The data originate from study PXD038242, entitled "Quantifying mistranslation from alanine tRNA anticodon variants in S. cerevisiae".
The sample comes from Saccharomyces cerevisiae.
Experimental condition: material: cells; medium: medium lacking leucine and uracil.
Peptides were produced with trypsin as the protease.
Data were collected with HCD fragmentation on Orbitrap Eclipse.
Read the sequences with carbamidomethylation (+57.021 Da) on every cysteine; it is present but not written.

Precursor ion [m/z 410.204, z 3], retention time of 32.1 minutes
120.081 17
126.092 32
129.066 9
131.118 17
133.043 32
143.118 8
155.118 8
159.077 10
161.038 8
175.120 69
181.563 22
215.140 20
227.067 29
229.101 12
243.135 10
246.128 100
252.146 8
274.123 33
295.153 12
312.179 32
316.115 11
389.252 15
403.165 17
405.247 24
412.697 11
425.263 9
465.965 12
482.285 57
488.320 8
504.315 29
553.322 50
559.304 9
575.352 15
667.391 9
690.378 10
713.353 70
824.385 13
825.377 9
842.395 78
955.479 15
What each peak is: {"175.120": "y1", "312.179": "y2", "425.263": "y3", "482.285": "y4", "553.322": "y5", "713.353": "y6", "842.395": "y7", "955.479": "y8", "274.123": "b2", "295.153": "y2-NH3", "824.385": "y7-H2O", "825.377": "y7-NH3", "412.697": "y7-H2O(2+)", "246.128": "a2", "129.066": "int. AG", "215.140": "int. LE-CO", "243.135": "int. LE", "403.165": "int. CLE", "133.043": "imm C(cam)"}
Rank 1: ICLECAGIHR
Conf.: confident
Not ruled out: none in contention
Share of listed intensity explained: 68%
Backbone bonds with an ion: 8 of 9
From protein: ADP-ribosylation factor GTPase-activating protein GCS1 (GCS1, P35197)
Location: 45-54
Neutral mass: 1227.590 Da
Peptide ends: one end was not made by the enzyme
Residues whose order the peaks leave open: I1-C2